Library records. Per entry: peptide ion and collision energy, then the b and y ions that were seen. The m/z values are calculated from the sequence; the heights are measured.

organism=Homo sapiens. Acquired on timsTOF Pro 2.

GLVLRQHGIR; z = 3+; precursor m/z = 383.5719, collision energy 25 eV
288.2030 18 y2
345.2245 36 y3
402.7456 23 b7²⁺
440.2672 70 y7²⁺
482.2834 38 y4
489.8014 100 y8²⁺
539.3664 12 b5
610.3420 22 y5
667.4250 19 b6
804.4839 17 b7

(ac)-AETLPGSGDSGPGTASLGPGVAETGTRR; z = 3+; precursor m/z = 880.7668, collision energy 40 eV
243.0975 23 b2
344.1452 32 b3
457.2293 47 b4
522.2833 9 y10²⁺
550.7940 46 y11²⁺
607.3360 7 y12²⁺
842.4423 23 y18²⁺
885.9583 44 y19²⁺
943.4717 19 y20²⁺
946.5065 26 y9
971.9825 21 y21²⁺
1015.4985 35 y22²⁺
1043.5592 27 y10
1092.5356 100 y24²⁺
1149.0776 44 y25²⁺

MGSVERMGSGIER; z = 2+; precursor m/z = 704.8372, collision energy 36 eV
304.1616 45 y2
375.1697 43 b4
474.2671 80 y4
561.2991 82 y5
618.3206 100 y6
660.3134 60 b6
749.3610 17 y7
848.3753 60 b8
935.4073 75 b9
992.4288 72 b10
1234.5554 34 b12

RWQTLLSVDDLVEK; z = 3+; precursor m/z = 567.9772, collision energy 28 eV
343.1927 44 b5²⁺
375.2238 23 y3
443.2507 45 b7²⁺
471.2463 11 b3
509.2768 46 y9²⁺
572.2939 26 b4
603.3348 31 y5
685.3781 100 b5
718.3618 65 y6
798.4621 67 b6
817.4302 25 y7
885.4941 30 b7
904.4622 77 y8
1017.5463 13 y9

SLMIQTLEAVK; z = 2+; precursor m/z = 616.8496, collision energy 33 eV
201.1234 100 b2
246.1812 39 y2
317.2183 51 y3
332.1638 39 b3
446.2609 68 y4
559.3450 54 y5
573.3065 66 b5
660.3926 85 y6
787.4382 34 b7
788.4512 86 y7
901.5353 49 y8
987.5179 94 b9
1032.5758 39 y9

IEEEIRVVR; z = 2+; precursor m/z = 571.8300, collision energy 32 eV
243.1339 68 b2
274.1874 64 y2
372.1765 45 b3
373.2558 100 y3
501.2191 80 b4
529.3569 16 y4
642.4410 35 y5
770.4043 58 b6
771.4835 45 y6
900.5261 33 y7
968.5411 36 b8
1029.5687 49 y8

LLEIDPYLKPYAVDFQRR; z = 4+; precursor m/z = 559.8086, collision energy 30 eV
227.1754 17 b2
356.2180 23 b3
527.7751 39 y8²⁺
576.3015 67 y9²⁺
606.3470 11 y4
640.3489 60 y10²⁺
696.8910 100 y11²⁺
778.4226 17 y12²⁺
820.4424 8 y6
826.9490 40 y13²⁺
891.4796 10 y7
1151.5956 16 y9

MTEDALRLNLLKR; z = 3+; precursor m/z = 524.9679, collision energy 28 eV
303.2139 31 y2
362.1380 8 b3
416.2980 23 y3
456.8087 14 y7²⁺
513.3508 49 y8²⁺
548.8693 69 y9²⁺
606.3828 100 y10²⁺
643.4250 6 y5
670.9041 84 y11²⁺
721.4279 32 y12²⁺
756.5090 39 y6

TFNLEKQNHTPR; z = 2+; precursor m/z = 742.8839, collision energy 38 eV
249.1234 36 b2
272.1717 67 y2
363.1663 48 b3
373.2194 32 y3
476.2504 16 b4
510.2783 37 y4
605.2930 33 b5
624.3212 100 y5
733.3879 45 b6
752.3798 48 y6
861.4465 30 b7
880.4748 33 y7
975.4894 36 b8
1009.5174 15 y8
1122.6014 14 y9
1236.6444 33 y10

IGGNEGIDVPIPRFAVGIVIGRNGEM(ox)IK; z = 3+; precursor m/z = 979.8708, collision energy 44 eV
228.1343 77 b3
593.2963 10 y5
863.4404 49 y7
1173.1581 100 b23²⁺
1266.1901 35 b25²⁺
1384.2498 28 y26²⁺
1465.7798 51 b14

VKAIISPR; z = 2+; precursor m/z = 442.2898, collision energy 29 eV
228.1707 18 b2
272.1717 40 y2
299.2078 10 b3
359.2037 28 y3
472.2878 40 y4
585.3719 30 y5
656.4090 100 y6
784.5040 18 y7

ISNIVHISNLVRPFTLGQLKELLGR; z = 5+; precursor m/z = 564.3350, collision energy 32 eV
294.1792 46 y5²⁺
315.1663 78 b3
458.3085 48 y4
587.3511 91 y5
614.3746 100 y11²⁺
715.4461 19 y6
828.5302 22 y7
1021.0995 24 y18²⁺